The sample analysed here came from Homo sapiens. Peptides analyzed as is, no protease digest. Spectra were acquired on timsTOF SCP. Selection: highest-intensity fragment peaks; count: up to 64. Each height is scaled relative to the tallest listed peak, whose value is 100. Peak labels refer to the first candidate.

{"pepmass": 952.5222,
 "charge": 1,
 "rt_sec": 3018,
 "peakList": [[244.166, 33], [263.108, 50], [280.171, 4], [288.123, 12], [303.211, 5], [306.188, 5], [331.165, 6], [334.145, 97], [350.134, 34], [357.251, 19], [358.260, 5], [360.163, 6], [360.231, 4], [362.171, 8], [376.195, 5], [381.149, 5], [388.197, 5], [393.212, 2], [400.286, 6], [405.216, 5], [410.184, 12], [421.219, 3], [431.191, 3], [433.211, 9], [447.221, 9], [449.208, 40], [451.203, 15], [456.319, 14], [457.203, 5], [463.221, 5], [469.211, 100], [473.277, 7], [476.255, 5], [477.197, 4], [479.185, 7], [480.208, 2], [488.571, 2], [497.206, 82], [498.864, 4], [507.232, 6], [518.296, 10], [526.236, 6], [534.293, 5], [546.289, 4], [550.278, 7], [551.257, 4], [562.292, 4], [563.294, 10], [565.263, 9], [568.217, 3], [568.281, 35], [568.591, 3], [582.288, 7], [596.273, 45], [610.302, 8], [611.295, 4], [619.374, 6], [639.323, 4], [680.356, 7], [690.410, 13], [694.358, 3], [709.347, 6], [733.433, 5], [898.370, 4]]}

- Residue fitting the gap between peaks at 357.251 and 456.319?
  That is a gap of 99.068, so it matches valine (V) (residue mass 99.068).

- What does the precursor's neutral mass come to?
  The neutral mass is 951.515 Da, from (m/z − 1.00728) × 1.

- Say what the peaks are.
  244.166  y_2
263.108  b_2
334.145  b_3
350.134  internal DAY
357.251  y_3
358.260  y_3 iso1
449.208  internal DAYV
456.319  y_4
469.211  a_4
473.277  internal YVLP
479.185  b_4-H2O
497.206  b_4
568.281  a_5
596.273  b_5
619.374  y_5
690.410  y_6
709.347  b_6

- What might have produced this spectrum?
  FDAYVLPK
Est. probability: 99%
Alternatives: nothing close

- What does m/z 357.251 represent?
  It is y_3 at m/z 357.251: the last 3 residues (LPK), charge 1+.

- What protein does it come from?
  Putative ribosomal protein eS26-like (RPS26P11, Q5JNZ5), residues 59 to 66; the same sequence is also encoded elsewhere (other genes: 1).